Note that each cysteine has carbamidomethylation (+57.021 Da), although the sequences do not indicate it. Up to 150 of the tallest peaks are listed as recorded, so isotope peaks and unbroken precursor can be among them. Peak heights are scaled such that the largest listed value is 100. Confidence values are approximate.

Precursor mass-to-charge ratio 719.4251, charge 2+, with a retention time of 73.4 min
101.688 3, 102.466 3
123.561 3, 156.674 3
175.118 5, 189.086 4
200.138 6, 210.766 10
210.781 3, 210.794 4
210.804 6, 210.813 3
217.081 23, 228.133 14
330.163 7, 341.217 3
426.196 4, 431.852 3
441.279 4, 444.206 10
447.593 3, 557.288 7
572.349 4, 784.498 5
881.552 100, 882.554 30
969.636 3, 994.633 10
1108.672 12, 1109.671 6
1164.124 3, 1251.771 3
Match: SEINLPIVNALVR
Posterior probability: 99%
PTMs: none
Chemical formula: C64H112N18O19
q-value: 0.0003
Observed mass: 1436.836 Da
Stretches of unproven order: S1-E2, I7-V8, N9-V12
Interpreted peaks: y1 at 175.118, y5 at 572.349, y7 at 784.498, y8 at 881.552, y8++ at 441.279, y9 at 994.633, y10 at 1108.672, b2 at 217.081, b3 at 330.163, b4 at 444.206, b5 at 557.288, b4-H2O at 426.196, a2 at 189.086, int. IN-CO at 200.138, int. IN at 228.133, int. INL at 341.217, y8 iso1 at 882.554, y10 iso1 at 1109.671

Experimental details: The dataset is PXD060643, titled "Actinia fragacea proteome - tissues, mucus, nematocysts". The sample originates from Actinia fragacea. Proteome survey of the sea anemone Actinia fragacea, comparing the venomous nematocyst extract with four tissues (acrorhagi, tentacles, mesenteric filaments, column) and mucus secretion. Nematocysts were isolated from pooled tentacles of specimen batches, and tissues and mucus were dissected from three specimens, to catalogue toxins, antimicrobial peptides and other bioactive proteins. Recorded for this sample: extract: SDT buffer protein extract, trypsin digest. Enzymatic digestion was performed using trypsin. The mass spectrometer used for acquisition was Q Exactive HF.